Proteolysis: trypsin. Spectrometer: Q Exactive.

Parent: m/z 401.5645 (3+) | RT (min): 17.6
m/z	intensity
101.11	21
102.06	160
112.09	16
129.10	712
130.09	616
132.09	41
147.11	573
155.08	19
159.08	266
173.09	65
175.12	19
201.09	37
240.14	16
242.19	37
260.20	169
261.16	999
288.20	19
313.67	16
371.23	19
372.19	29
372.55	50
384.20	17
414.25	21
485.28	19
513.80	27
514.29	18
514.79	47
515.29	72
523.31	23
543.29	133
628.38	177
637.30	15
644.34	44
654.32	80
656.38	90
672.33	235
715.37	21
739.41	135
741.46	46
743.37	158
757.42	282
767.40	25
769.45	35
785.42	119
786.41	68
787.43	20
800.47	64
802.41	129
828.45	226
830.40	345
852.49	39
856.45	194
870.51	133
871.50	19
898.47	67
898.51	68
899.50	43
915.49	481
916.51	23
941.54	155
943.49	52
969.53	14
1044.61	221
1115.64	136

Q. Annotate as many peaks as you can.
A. y1-H2O 129.10 | y1-NH3 130.09 | y1 147.11 | a8 915.49 | b7 830.40 | b2 159.08 | y8 1044.61 | y2 260.20 | immonium E 102.06 | y9 1115.64 | EKRE internal 543.29 | a7 802.41 | b8 943.49 | y9+++ 372.55 | y2-H2O 242.19 | y6-H2O 769.45 | y8-H2O++ 513.80 | immonium K 101.11 | EKR internal 414.25 | y8-NH3++ 514.29 | immonium R-NH3 112.09

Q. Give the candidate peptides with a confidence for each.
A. SAEKREEILK
Conf.: 98%
Other possibilities: none found